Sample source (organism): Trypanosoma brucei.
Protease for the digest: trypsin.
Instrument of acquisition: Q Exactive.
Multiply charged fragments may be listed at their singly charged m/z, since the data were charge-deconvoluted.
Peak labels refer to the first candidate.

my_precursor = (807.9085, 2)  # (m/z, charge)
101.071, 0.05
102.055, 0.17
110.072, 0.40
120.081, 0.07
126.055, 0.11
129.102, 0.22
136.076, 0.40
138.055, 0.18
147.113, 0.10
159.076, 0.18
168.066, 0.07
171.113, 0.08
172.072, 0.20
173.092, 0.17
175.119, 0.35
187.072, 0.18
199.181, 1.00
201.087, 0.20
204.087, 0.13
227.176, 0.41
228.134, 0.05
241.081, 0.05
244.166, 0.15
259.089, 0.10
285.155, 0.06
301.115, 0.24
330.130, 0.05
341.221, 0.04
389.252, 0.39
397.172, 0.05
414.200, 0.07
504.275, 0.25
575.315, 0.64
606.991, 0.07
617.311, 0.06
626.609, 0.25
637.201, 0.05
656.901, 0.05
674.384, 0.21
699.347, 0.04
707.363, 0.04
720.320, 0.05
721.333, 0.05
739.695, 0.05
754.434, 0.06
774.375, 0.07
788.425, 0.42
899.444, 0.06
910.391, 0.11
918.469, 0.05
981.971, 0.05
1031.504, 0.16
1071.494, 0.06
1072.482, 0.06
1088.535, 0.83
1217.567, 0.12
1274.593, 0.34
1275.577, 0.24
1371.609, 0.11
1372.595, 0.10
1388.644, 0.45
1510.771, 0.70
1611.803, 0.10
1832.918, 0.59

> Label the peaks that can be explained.
- y1 +R, 175.119
- y3 +TL, 389.252
- y4 +D, 504.275
- y5 +A, 575.315
- y6 +V, 674.384
- y7 +N, 788.425
- y9 +NE, 1031.504
- y10 +G, 1088.535
- y11 +E, 1217.567
- y12 +G, 1274.593
- y13 +N, 1388.644
- b2 +II, 227.176
- b3 +N, 341.221
- y13-NH3, 1371.609
- a2, 199.181
- int(GE-CO), 159.076
- int(VA), 171.113
- int(NG), 172.072
- int(GE), 187.072
- int(IN), 228.134
- int(ING), 285.155
- int(NGE), 301.115
- int(INGE), 414.200
- imm E, 102.055

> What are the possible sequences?
IINGEGNENVADTLR
Confidence in the match: almost certain